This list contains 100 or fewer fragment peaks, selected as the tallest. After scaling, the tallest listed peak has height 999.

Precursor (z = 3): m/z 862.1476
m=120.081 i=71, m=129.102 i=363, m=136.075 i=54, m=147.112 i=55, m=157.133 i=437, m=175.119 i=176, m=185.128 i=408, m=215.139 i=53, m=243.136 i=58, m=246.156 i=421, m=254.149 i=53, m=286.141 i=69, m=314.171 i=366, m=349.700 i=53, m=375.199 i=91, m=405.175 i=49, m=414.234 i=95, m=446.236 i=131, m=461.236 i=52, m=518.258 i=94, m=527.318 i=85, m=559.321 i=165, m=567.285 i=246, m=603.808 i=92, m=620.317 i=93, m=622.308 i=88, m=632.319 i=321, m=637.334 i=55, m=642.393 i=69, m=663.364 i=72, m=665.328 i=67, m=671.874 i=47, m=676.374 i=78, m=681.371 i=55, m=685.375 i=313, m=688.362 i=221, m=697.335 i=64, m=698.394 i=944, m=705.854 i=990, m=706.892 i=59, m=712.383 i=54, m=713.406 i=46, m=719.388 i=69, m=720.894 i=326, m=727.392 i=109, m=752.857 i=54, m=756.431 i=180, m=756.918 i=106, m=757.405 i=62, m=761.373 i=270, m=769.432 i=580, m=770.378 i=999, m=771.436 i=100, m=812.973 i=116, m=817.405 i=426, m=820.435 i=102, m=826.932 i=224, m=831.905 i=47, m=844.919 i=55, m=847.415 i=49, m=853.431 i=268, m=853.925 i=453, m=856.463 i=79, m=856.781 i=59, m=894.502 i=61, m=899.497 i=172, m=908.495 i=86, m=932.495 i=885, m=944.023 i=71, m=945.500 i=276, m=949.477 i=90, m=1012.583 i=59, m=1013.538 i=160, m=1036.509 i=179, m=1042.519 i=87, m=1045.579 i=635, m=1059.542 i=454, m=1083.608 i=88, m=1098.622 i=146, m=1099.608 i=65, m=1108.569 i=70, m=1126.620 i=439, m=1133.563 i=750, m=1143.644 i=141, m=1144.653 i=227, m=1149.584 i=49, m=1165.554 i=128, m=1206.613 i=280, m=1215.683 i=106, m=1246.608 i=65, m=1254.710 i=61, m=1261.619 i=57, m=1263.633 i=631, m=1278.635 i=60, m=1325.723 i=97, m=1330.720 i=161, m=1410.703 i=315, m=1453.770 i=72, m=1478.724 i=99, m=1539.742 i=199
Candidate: ASLTIREQNLKDAVLYAPGNGVVR
Probability correct: 98%
Modified residues: none
Calculated mass: 2583.4133 Da
Matched intensity: 32%
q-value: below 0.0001
Protein: Secretion protein HlyD family protein (Amuc_1382, B2UKT3)
Position in protein: 192-215
Taxon: Akkermansia muciniphila
Observed mass: 2583.421 Da
Peak annotations:
| m/z | ion |
|---|---|
| 698.39 | y7 |
| 932.50 | y9 |
| 1045.58 | y10 |
| 769.43 | y8 |
| 1126.62 | b10 |
| 720.89 | b13++ |
| 685.38 | b12++ |
| 1144.65 | y11 |
| 175.12 | y1 |
| 899.50 | b8 |
| 1330.72 | y13 |
| 1013.54 | b9 |
| 1098.62 | a10 |
| 1215.68 | y12 |
| 771.44 | b7 |
| 414.23 | internal KDAV |
| 908.50 | b16++ |
| 856.46 | p-NH3+++ |
| 676.37 | b12-H2O++ |
| 944.02 | b17++ |
| 642.39 | b6 |
| 286.14 | internal DAV |
| 1254.71 | b11 |
| 681.37 | y7-NH3 |
| 712.38 | b13-NH3++ |
| 136.08 | imm. Y |
| 349.70 | y7++ |
| 254.15 | b3-H2O |
Probably mixed in: AIEFGFNKEELAEAR (2+), giving b2 185.13, y2 246.16, b3 314.17, y3 375.20, y4 446.24, b4 461.24, b5 518.26, y5 559.32, b6 665.33, y6 688.36, y7 817.41, y8 945.50, b9 1036.51, y9 1059.54, b10 1165.55, y10 1206.61, y11 1263.63, b11 1278.64, y12 1410.70, b13 1478.72, y13 1539.74

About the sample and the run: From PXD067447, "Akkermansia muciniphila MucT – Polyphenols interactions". The sample analysed here came from Akkermansia muciniphila ATCC BAA-835. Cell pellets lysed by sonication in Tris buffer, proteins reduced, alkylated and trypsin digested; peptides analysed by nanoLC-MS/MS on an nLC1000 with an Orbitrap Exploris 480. The sample: strain: MucT (ATCC BAA-835); material: cells; medium: basal medium; treatment: vehicle control; time: 12 h. The protein sample was treated with trypsin for digestion. Fragmentation was carried out by HCD, with Orbitrap Exploris 480 as the instrument.